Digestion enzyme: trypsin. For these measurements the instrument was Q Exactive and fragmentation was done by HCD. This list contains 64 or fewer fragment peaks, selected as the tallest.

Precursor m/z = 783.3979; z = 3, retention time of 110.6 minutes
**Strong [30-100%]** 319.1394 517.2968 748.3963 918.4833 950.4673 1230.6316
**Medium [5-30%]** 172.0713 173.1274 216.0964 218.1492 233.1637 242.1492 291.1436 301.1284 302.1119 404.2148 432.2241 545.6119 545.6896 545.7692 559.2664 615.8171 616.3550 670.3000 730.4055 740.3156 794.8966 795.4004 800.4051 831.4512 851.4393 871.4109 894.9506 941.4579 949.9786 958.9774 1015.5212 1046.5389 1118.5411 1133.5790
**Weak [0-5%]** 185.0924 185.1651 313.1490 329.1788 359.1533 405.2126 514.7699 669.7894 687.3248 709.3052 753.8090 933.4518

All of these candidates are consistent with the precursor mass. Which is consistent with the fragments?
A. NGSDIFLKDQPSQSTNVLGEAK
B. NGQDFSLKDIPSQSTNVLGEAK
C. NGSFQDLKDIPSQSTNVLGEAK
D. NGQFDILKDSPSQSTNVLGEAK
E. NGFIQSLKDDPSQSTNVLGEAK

E (NGFIQSLKDDPSQSTNVLGEAK). Matched b and y ions by option: 13 for A, 13 for B, 13 for C, 13 for D and 19 for E.

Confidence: almost certain
Peak assignments: 218.1492 y(2) | 404.2148 y(4) | 517.2968 y(5) | 730.4055 y(7) | 831.4512 y(8) | 918.4833 y(9) | 1046.5389 y(10) | 1133.5790 y(11) | 1230.6316 y(12) | 615.8171 y(12)^2+ | 794.8966 y(15)^2+ | 851.4393 y(16)^2+ | 894.9506 y(17)^2+ | 958.9774 y(18)^2+ | 1015.5212 y(19)^2+ | 172.0713 b(2) | 319.1394 b(3) | 432.2241 b(4) | 1118.5411 b(10) | 329.1788 y(3)-H2O | 514.7699 y(10)-H2O^2+ | 949.9786 y(18)-H2O^2+ | 950.4673 y(18)-NH3^2+ | 301.1284 b(3)-H2O | 302.1119 b(3)-NH3 | 291.1436 a(3) | 185.0924 internal PS | 216.0964 internal QS | 242.1492 internal IQ | 313.1490 internal PSQ | 359.1533 internal KDD | 795.4004 y(15)^2+ isotope